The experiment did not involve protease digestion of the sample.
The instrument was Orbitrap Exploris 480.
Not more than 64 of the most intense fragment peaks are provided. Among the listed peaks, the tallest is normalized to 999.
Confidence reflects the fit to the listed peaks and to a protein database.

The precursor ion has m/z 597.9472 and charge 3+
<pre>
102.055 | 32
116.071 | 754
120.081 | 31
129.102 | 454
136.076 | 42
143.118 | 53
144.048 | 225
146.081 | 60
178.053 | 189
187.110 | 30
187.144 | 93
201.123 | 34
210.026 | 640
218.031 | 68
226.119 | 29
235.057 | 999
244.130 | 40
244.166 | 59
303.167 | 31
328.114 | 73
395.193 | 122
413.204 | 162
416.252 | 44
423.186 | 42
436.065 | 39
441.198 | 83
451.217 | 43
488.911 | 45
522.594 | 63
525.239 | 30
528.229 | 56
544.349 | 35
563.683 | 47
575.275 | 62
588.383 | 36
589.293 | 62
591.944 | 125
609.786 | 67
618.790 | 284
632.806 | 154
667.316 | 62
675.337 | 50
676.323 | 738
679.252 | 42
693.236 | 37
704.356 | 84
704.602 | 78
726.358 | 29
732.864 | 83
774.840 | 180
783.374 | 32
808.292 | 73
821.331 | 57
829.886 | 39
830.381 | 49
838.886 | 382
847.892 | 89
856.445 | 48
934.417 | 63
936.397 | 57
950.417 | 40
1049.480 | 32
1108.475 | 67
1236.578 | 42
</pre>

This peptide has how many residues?
Number of residues: 15.

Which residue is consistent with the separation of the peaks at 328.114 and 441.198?
The step is 113.084; leucine or isoleucine (L/I) has residue mass 113.084 and matches it.

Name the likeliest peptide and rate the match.
[Gln->pyro-Glu]-QDTISSKLKEC[Carbamidomethyl]C[Carbamidomethyl]DKP (confidence 99%)

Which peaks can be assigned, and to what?
y1 at 116.071, y11++ at 676.323, b14++ at 838.886, b13++ at 774.840, a4 at 413.204, y10++ at 632.806, precursor-H2O+++ at 591.944, b4 at 441.198, y12++ at 732.864, y6 at 808.292, b3 at 328.114, y13+++ at 522.594, y11-H2O++ at 667.316, y9++ at 589.293, y2 at 244.166, y7 at 936.397, b5 at 528.229, b14-NH3++ at 830.381, b8 at 856.445, y12+++ at 488.911, internal-ISSK at 416.252, y5 at 679.252, b4-H2O at 423.186, internal-DK at 244.130, b14-H2O++ at 829.886, internal-IS at 201.123, y13++ at 783.374, Imm-E at 102.055, y8 at 1049.480, internal-SSK at 303.167, y8++ at 525.239